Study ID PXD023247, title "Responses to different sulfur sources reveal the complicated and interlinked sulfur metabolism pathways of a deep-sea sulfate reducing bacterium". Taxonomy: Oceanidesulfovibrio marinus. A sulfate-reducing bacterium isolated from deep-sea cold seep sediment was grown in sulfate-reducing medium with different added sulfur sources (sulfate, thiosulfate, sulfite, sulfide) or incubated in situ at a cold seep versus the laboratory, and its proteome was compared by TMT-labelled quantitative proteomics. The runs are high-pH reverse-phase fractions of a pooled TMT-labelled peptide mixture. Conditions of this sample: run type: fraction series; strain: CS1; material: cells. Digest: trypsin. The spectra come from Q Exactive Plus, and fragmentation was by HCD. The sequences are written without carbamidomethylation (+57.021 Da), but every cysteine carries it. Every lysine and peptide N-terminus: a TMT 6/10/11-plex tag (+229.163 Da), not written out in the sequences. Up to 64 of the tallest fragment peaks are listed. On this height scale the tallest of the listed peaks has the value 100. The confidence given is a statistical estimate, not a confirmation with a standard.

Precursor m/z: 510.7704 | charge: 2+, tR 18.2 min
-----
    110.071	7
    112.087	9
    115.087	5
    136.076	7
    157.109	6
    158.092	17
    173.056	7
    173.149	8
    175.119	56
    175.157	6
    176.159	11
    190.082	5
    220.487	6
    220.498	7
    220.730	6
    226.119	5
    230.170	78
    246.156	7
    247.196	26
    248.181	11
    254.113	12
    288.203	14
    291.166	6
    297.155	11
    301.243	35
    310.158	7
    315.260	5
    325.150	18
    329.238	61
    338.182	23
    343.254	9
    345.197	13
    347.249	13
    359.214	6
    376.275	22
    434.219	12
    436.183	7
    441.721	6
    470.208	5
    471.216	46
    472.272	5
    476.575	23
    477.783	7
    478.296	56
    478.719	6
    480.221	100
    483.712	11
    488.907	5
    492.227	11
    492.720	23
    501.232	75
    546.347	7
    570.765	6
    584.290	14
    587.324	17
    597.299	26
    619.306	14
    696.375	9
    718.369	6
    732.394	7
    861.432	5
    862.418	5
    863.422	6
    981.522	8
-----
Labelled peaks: 175.119 (y1) | 434.219 (y4) | 359.214 (b1) | 587.324 (b3) | 718.369 (b4) | 157.109 (y1-H2O) | 158.092 (y1-NH3) | 112.087 (R-NH3 immonium) | 230.170 (tag ion)
Proposed peptide: EIDMAGR
Reliability: very likely, 90%
Calculated mass: 1019.5273 Da | Mass error: -1.0 ppm | Explained intensity: 19% | Bond coverage: 4 of 6 | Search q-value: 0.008 | Precursor neutral mass: 1019.526 Da | Order not fixed by the main ion series: I2-D3, A5-G6